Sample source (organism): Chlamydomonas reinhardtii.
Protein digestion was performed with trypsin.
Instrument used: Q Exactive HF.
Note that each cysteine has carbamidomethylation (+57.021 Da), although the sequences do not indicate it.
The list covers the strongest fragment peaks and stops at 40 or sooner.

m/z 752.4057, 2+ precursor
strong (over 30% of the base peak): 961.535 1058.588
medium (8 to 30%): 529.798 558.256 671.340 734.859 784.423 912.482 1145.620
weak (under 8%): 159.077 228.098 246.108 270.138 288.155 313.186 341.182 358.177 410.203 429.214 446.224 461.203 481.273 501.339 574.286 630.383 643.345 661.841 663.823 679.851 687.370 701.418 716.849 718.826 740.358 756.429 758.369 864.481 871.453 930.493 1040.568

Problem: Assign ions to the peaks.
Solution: 501.339 is y(4), 630.383 is y(5) +E, 701.418 is y(6) +A, 864.481 is y(7) +Y, 961.535 is y(8) +P, 481.273 is y(8)^2, 1058.588 is y(9) +P, 529.798 is y(9)^2, 1145.620 is y(10) +S, 159.077 is b(2) +SA, 246.108 is b(3) +S, 446.224 is b(5) +LS, 1040.568 is y(9)-H2O, 228.098 is b(3)-H2O, 341.182 is b(4)-H2O, 288.155 is internal SLS, 358.177 is internal PPY, 429.214 is internal PPYA, 461.203 is internal PYAE, 558.256 is internal PPYAE, 574.286 is internal PYAEL, 671.340 is internal PPYAEL, 687.370 is internal PYAELI

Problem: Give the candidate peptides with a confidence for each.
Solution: SASLSPPYAELIQK
Confidence in the match: 0.99
Alternatives: n/a

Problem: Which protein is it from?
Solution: Betaine lipid synthase (BTA1, Q6DN05), residues 616 to 629.

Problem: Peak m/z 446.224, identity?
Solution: Identity of m/z 446.224: b(5) - the first 5 residues (SASLS), charge 1+.